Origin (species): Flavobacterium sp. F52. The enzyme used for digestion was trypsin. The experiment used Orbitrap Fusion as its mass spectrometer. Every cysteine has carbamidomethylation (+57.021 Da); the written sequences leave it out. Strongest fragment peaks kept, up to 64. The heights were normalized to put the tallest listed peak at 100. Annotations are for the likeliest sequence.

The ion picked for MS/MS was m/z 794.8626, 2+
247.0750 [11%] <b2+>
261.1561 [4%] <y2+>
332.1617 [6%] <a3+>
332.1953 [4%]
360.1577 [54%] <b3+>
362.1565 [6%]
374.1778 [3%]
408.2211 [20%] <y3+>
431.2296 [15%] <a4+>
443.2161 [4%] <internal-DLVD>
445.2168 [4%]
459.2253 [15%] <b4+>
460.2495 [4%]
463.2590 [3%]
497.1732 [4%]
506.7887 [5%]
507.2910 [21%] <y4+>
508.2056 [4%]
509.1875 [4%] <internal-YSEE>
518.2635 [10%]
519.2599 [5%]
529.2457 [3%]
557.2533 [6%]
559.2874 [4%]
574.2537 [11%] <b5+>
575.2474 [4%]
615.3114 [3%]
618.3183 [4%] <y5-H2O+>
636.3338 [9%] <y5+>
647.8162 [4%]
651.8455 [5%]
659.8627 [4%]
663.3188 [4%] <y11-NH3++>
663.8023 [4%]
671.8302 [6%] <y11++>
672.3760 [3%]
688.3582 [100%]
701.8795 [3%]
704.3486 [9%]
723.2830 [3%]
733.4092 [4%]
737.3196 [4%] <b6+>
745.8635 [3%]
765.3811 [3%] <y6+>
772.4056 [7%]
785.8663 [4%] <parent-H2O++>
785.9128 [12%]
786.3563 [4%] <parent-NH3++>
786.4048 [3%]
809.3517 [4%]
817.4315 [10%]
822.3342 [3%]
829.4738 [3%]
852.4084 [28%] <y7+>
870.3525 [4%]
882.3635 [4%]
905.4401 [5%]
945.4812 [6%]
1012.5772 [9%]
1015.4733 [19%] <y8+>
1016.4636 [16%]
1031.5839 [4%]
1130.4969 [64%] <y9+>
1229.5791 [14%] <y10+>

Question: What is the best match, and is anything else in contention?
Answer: MDLVDYSEEVFNK [secure, 99%]

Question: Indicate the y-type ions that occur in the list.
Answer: y2, y3, y4, y5, y6, y7, y8, y9, y10 and y11.